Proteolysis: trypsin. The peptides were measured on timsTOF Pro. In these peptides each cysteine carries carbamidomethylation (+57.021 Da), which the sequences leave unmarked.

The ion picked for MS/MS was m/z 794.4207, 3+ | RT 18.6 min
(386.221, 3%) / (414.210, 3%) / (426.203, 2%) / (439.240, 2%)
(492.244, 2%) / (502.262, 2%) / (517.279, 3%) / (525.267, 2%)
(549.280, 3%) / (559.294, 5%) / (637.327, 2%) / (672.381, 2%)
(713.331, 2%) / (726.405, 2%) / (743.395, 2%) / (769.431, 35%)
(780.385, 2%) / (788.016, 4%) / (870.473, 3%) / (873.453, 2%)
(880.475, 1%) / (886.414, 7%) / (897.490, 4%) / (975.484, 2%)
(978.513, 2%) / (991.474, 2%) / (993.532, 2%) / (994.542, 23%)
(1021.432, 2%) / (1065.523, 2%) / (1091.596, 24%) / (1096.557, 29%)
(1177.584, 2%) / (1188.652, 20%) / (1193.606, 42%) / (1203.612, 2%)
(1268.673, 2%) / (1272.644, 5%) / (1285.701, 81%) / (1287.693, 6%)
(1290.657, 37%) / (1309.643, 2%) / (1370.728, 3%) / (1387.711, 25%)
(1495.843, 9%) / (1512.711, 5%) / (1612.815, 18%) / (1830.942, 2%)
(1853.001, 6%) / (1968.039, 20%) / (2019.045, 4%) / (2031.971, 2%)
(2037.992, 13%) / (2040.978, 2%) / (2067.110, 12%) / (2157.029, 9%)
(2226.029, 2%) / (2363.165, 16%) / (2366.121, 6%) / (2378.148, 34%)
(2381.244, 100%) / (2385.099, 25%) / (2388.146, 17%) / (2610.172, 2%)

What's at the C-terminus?
Arginine, i.e. R.

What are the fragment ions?
559.294: y5
672.381: y6 +L
769.431: y7 +P
897.490: y8 +Q
994.542: y9 +P
1091.596: y10 +P
1188.652: y11 +P
1285.701: y12 +P
1495.843: y14 +PL
1853.001: y17 +NSR
1968.039: y18 +D
2067.110: y19 +V
414.210: b4
886.414: b8
1096.557: b10 +PL
1193.606: b11 +P
1290.657: b12 +P
1387.711: b13 +P
1612.815: b15 +PQ
1268.673: y12-NH3
1272.644: b12-H2O
386.221: a4
2381.244: precursor
517.279: internal PPPPQ

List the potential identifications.
AGWVDNSRPLPPPPQPLGAQQR
Confidence in the match: 0.99
Other possibilities: -

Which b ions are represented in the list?
b4, b8, b10, b11, b12, b13 and b15.

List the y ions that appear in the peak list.
y5, y6, y7, y8, y9, y10, y11, y12, y14, y17, y18 and y19.

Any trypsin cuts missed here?
Count: 0.